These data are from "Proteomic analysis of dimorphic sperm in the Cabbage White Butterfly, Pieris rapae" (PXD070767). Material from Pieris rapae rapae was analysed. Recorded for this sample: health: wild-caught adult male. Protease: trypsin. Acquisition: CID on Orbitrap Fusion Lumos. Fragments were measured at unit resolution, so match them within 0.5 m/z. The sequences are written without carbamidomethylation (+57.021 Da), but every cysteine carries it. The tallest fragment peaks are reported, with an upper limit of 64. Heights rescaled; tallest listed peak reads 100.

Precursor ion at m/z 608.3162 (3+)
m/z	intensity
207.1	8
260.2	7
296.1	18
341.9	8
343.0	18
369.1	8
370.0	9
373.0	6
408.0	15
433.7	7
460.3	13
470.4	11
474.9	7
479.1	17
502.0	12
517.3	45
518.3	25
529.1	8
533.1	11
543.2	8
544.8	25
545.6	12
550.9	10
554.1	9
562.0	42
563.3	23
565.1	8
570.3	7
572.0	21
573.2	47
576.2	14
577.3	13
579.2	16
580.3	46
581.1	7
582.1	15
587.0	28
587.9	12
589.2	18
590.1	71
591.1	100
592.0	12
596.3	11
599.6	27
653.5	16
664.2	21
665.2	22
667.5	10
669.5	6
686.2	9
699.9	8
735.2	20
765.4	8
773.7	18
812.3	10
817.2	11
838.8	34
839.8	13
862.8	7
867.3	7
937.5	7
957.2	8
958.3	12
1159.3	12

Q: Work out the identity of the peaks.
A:
y2	260.2
y3	373.0
y4	460.3
y5	517.3
y6	664.2
y7	735.2
y8++	433.7
y9	937.5
y15++	812.3
b4	502.0
b5	573.2
b6	686.2
b9	957.2
b9++	479.1
b10++	544.8
b11	1159.3
b11++	580.3
b16++	838.8

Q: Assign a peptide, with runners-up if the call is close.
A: TVDWALAEAMAFGSLLK
Assignment confidence: 99%